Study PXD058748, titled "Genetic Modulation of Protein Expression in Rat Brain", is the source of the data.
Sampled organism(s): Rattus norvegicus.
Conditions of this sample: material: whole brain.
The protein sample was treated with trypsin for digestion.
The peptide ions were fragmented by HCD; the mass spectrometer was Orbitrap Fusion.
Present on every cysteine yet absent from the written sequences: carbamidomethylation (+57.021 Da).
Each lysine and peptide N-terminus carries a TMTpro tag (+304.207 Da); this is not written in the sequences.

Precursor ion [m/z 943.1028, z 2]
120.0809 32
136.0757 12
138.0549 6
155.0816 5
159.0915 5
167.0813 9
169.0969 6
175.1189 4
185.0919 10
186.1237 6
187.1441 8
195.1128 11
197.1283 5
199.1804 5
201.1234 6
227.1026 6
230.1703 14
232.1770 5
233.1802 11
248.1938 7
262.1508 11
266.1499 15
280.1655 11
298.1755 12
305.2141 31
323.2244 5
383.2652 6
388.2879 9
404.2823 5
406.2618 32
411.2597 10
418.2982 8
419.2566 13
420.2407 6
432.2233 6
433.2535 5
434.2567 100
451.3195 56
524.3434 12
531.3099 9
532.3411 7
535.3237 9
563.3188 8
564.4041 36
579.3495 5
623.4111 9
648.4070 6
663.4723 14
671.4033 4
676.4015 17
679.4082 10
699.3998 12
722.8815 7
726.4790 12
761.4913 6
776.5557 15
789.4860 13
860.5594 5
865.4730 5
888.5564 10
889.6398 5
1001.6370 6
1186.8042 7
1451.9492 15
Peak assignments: 167.0813 int. PS-H2O, 169.0969 int. PA, 185.0919 int. PS, 195.1128 int. PP, 201.1234 int. SL, 266.1499 int. PPA, 280.1655 int. PSL-H2O, 298.1755 int. PSL, 305.2141 cleaved tag, 406.2618 a1, 411.2597 int. PSLL, 434.2567 b1, 451.3195 y1, 524.3434 int. PSLLL, 531.3099 b2, 563.3188 int. PPAPSL, 564.4041 y2, 579.3495 int. PAPSLL, 623.4111 int. PSLLLV, 663.4723 y3, 671.4033 a4, 699.3998 b4, 726.4790 y11^2, 776.5557 y4, 865.4730 b6-H2O, 889.6398 y5, 1186.8042 y8, 1451.9492 y11
Assignment: EPPAPSLLLVLK
Assignment confidence: high
Theoretical neutral mass: 1884.1945 Da | Precursor error: -1.8 ppm | Explained intensity: 61% | Bond coverage: 8 of 11 | Observed mass: 1884.191 Da